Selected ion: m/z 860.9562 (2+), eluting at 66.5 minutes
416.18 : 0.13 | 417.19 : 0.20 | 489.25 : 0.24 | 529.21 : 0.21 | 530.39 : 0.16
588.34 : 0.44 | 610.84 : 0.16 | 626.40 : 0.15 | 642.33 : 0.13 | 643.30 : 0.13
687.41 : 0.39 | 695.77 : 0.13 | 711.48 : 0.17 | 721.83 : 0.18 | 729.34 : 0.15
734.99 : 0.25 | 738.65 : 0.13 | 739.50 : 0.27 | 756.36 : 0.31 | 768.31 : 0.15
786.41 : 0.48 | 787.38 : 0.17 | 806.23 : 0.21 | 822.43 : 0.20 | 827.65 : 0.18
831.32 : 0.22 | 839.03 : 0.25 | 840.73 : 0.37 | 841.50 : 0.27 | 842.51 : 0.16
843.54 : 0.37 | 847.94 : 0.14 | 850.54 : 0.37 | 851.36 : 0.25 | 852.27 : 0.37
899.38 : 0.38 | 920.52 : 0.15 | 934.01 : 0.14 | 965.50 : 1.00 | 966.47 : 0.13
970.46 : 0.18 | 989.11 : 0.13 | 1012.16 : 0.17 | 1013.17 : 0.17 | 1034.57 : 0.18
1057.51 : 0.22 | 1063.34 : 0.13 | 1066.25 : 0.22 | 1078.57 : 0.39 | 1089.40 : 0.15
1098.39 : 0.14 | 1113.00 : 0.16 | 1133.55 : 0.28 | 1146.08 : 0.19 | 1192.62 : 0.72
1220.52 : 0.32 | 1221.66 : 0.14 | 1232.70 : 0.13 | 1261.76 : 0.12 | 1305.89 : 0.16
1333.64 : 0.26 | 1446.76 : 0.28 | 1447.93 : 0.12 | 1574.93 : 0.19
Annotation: 416.18 is b4+ | 489.25 is y4+ | 529.21 is b5+ | 588.34 is y5+ | 643.30 is b6+ | 687.41 is y6+ | 756.36 is b7+ | 850.54 is y7+ | 851.36 is y7+ isotope | 852.27 is parent-H2O++ | 965.50 is y8+ | 966.47 is y8+ isotope | 1034.57 is b9+ | 1078.57 is y9+ | 1133.55 is b10+ | 1192.62 is y10+ | 1232.70 is b11+
Candidate: TADQLNIDYVVNSLR (probable)
Mods: none
Calculated monoisotopic mass: 1719.8792 Da
Error: +10.9 ppm
Share of listed intensity explained: 38%
Bonds covered: 8 of 14
Taxon: Acidithiobacillus caldus
Observed mass: 1719.898 Da

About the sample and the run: The sample material stems from Acidithiobacillus caldus. Sample conditions: strain: DSM 8584; genome: GCF_000175575.2; setting: axenic continuous culture, 38 °C; medium: Mackintosh basal salt medium with 5 mM potassium tetrathionate, pH 2.0. Proteins were proteolysed with trypsin. The measurements used LTQ Orbitrap Elite as the mass spectrometer and CID for fragmentation. Fragments were measured at unit resolution, so match them within 0.5 m/z.